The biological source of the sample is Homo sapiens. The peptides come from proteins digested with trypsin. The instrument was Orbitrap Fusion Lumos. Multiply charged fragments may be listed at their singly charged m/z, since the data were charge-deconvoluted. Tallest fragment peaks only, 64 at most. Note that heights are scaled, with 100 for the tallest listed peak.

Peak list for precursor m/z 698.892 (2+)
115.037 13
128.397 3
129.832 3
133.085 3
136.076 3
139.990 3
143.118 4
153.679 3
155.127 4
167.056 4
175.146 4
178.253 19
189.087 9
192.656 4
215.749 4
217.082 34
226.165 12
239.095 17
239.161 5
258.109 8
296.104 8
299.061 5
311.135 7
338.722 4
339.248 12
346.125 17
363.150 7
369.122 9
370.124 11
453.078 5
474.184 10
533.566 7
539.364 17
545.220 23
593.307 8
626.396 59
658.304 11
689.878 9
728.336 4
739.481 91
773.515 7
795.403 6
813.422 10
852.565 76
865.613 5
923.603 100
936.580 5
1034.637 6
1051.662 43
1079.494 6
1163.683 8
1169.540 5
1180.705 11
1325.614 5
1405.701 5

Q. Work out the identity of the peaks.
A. y1 = 155.13, a2 = 189.09, b2 = 217.08, y2 = 226.17, internal EQ = 258.11, y3 = 339.25, b3 = 346.13, b4 = 474.18, y5 = 539.36, b5 = 545.22, y6 = 626.40, b6 = 658.30, y7 = 739.48, y8 = 852.57, y9 = 923.60, y10-NH3 = 1034.64, y10 = 1051.66, y11-NH3 = 1163.68, y11 = 1180.71

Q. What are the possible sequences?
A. {"TDEQALLSSILAK(+8)": "almost certain"}